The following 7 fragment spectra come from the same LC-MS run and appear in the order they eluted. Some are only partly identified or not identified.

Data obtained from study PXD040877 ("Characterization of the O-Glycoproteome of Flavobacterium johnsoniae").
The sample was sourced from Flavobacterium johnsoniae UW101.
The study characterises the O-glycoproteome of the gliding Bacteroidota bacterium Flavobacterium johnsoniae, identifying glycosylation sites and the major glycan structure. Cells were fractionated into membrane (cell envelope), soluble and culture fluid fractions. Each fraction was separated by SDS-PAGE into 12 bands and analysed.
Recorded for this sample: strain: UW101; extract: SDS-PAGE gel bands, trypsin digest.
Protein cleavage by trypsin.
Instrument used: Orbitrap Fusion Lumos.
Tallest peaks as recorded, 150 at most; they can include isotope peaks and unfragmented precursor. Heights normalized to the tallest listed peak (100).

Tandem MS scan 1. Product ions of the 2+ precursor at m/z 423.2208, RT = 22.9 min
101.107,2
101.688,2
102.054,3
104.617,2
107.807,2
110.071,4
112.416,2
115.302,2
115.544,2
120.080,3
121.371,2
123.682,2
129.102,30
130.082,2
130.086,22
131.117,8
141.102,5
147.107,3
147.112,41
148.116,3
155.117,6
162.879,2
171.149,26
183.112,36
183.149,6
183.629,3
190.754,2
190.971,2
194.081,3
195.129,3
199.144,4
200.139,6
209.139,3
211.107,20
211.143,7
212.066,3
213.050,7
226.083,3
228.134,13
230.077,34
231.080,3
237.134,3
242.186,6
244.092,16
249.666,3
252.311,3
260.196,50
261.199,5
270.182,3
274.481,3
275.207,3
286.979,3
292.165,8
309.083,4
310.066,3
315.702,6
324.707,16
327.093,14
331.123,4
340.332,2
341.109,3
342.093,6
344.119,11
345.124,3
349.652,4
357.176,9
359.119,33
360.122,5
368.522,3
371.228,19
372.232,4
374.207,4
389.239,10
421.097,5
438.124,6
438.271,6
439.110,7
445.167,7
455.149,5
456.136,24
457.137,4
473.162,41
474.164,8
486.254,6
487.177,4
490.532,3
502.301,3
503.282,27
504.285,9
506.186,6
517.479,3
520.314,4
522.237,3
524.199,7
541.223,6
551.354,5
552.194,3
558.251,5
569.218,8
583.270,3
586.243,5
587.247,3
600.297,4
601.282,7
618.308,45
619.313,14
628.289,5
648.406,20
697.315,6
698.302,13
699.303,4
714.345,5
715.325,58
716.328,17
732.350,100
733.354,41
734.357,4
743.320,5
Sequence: LNDNELK
Match probability: 99%
PTMs: none
Bond coverage: 6 of 6
Neutral mass: 844.427 Da
Stretches of unproven order: none
Fragment matches:
y1 147.112
y2 260.196
y3 389.239
y4 503.282
y5 618.308
y6 732.350
b2 228.134
b5 586.243
y1-H2O 129.102
y1-NH3 130.086
y2-H2O 242.186
y3-H2O 371.228
y4-NH3 486.254
y5-H2O 600.297
y5-NH3 601.282
y6-H2O 714.345
y6-NH3 715.325
b2-NH3 211.107
b5-NH3 569.218
a2 200.139
a5 558.251
int NE-H2O 226.083
int ND 230.077
int NE 244.092
int DNE-H2O 341.109
int NDN 344.119
int NEL 357.176
int DNE 359.119
int NDNE 473.162
immonium K 101.107
immonium E 102.054
y1 isotope 148.116
int ND isotope 231.080
y2 isotope 261.199
int NDN isotope 345.124
int DNE isotope 360.122
y3-H2O isotope 372.232
int NDNE isotope 474.164
y4 isotope 504.285
b5 isotope 587.247
y5 isotope 619.313
y6-NH3 isotope 716.328
y6 isotope 733.354
y6 2nd isotope 734.357

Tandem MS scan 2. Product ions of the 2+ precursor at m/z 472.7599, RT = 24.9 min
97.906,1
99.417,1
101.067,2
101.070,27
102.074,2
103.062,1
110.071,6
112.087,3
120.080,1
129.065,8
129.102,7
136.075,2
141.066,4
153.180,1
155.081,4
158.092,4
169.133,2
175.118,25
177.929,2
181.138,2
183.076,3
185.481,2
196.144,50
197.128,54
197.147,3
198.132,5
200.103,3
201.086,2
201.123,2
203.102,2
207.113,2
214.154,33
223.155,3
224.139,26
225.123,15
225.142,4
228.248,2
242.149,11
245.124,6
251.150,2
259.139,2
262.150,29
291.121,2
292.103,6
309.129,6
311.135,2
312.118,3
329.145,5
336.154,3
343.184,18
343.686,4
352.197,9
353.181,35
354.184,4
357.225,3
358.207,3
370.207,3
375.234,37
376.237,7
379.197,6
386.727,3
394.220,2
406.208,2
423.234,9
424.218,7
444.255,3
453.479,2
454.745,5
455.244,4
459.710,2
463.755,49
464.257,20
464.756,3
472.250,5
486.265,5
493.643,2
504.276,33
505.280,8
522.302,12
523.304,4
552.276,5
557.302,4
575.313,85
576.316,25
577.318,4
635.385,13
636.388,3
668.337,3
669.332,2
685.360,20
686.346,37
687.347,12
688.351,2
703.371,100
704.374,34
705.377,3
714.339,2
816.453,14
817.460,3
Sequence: QLQAEISR
Match probability: 99%
PTMs: none
Bond coverage: 7 of 7
Neutral mass: 943.505 Da
Stretches of unproven order: none
Fragment matches:
y1 175.118
y2 262.150
y3 375.234
y4 504.276
y5 575.313
y6 703.371
y7 816.453
b2 242.149
b3 370.207
y1-NH3 158.092
y2-NH3 245.124
y3-H2O 357.225
y3-NH3 358.207
y4-H2O 486.265
y5-H2O 557.302
y6-H2O 685.360
y6-NH3 686.346
y6-H2O++ 343.184
b2-H2O 224.139
b2-NH3 225.123
b3-H2O 352.197
b3-NH3 353.181
b4-H2O 423.234
b4-NH3 424.218
b5-H2O 552.276
a1 101.070
a2 214.154
precursor-H2O++ 463.755
int AE-H2O 183.076
int QA 200.103
int AE 201.086
int IS 201.123
int QAE-H2O 311.135
int QAE 329.145
immonium R-NH3 112.087
a1 isotope 102.074
b2-H2O isotope 225.142
y6-H2O++ isotope 343.686
b3-NH3 isotope 354.184
y3 isotope 376.237
precursor-H2O++ isotope 464.257
precursor-H2O++ 2nd isotope 464.756
y4 isotope 505.280
y5 isotope 576.316
y5 2nd isotope 577.318
y6-NH3 isotope 687.347
y6-NH3 2nd isotope 688.351
y6 isotope 704.374
y6 2nd isotope 705.377
y7 isotope 817.460

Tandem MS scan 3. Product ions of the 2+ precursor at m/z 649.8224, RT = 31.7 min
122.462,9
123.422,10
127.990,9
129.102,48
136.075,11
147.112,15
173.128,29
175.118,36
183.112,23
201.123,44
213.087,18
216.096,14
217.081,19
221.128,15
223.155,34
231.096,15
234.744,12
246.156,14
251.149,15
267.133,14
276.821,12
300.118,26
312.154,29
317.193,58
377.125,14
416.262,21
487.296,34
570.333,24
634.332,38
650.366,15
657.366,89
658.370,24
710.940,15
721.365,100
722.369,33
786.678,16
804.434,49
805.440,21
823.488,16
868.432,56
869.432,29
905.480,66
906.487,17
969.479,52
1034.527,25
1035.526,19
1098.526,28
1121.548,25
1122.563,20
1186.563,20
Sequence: LSETFSM[Oxidation]AVAAR
Match probability: 99%
PTMs: oxidation on M7
Bond coverage: 10 of 11
Neutral mass: 1297.630 Da
Stretches of unproven order: L1-S2
Fragment matches:
y1 175.118
y2 246.156
y3 317.193
y4 416.262
y5 487.296
y6 634.332
y7 721.365
y8 868.432
y9 969.479
y10 1098.526
b2 201.123
y6-CH4SO 570.333
y7-CH4SO 657.366
y8-CH4SO 804.434
y9-CH4SO 905.480
y10-CH4SO 1034.527
b2-H2O 183.112
b3-H2O 312.154
a2 173.128
int ET-H2O 213.087
int SE 217.081
int ET 231.096
y7-CH4SO isotope 658.370
y7 isotope 722.369
y8-CH4SO isotope 805.440
y8 isotope 869.432
y9-CH4SO isotope 906.487
y10-CH4SO isotope 1035.526

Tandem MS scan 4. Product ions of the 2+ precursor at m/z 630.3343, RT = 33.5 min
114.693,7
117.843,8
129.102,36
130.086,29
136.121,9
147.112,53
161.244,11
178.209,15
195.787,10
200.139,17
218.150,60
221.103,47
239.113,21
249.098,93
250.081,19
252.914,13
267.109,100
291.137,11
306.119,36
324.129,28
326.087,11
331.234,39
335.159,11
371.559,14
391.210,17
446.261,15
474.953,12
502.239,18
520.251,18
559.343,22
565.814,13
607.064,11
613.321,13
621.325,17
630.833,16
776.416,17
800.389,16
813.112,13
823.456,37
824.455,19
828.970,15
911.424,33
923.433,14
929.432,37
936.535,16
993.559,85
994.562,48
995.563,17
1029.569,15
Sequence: EHGLTYLDIAK
Match probability: 99%
PTMs: none
Bond coverage: 9 of 10
Neutral mass: 1258.654 Da
Stretches of unproven order: T5-Y6
Fragment matches:
y1 147.112
y2 218.150
y3 331.234
y4 446.261
y5 559.343
y7 823.456
y8 936.535
y9 993.559
y10++ 565.814
b2 267.109
b3 324.129
b8 929.432
y1-H2O 129.102
y1-NH3 130.086
y2-H2O 200.139
b2-H2O 249.098
b3-H2O 306.119
b5-H2O 520.251
b8-H2O 911.424
a2 239.113
precursor-H2O++ 621.325
y7 isotope 824.455
y9 isotope 994.562
y9 2nd isotope 995.563

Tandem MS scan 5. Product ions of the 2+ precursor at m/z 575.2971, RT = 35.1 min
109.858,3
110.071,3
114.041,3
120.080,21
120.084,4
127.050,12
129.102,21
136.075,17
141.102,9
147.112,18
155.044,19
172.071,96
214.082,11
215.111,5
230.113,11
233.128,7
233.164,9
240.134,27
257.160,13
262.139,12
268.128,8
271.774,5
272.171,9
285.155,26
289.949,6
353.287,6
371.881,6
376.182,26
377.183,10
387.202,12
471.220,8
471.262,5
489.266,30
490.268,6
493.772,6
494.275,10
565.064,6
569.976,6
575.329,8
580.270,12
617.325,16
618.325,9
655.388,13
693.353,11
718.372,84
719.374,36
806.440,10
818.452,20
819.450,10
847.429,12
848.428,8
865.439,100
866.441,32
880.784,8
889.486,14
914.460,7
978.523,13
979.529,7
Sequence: GNIFTQLNDK
Match probability: 99%
PTMs: none
Bond coverage: 8 of 9
Neutral mass: 1148.580 Da
Stretches of unproven order: G1-N2
Fragment matches:
y1 147.112
y2 262.139
y3 376.182
y4 489.266
y5 617.325
y6 718.372
y7 865.439
y8 978.523
b2 172.071
b3 285.155
y1-H2O 129.102
y7-H2O 847.429
b2-NH3 155.044
b3-NH3 268.128
a3 257.160
int TQ 230.113
int FTQ 377.183
int QLND 471.220
int IFTQ 490.268
immonium F 120.080
y5 isotope 618.325
y6 isotope 719.374
y7-H2O isotope 848.428
y7 isotope 866.441
y8 isotope 979.529

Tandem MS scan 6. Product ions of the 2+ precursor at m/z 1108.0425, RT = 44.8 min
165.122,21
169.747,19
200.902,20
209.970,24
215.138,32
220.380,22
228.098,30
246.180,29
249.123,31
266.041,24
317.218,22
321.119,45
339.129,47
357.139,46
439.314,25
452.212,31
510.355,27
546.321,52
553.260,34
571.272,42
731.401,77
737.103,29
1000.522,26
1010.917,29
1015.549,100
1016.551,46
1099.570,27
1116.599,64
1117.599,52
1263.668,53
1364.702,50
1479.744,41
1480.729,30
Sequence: EGSTLTFDTFTGVQNASNVVK
Match probability: 90%
PTMs: none
Bond coverage: 8 of 20
Neutral mass: 2214.070 Da
Stretches of unproven order: E1-F7, G12-Q14, N15-A16, S17-V19, V20-K21
Fragment matches:
y2 246.180
y5 546.321
y7 731.401
y10 1015.549
y11 1116.599
y12 1263.668
y13 1364.702
y14 1479.744
y11-NH3 1099.570
b4-H2O 357.139
b6-H2O 571.272
int TL 215.138
int TF 249.123
y10 isotope 1016.551
y11 isotope 1117.599

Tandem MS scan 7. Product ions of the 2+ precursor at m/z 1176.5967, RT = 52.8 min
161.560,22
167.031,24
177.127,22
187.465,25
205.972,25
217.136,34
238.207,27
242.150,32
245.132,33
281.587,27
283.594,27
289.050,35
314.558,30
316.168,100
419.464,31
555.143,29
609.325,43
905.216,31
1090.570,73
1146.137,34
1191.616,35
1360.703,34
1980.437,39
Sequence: MLALQGITM[Oxidation]DATPEAIAYLADK
Match probability: 60%
Competing matches: anything else 40%
Neutral mass: 2351.179 Da
Fragment matches:
y5 609.325
y10 1090.570
y11 1191.616
b2 245.132
b3 316.168
a2 217.136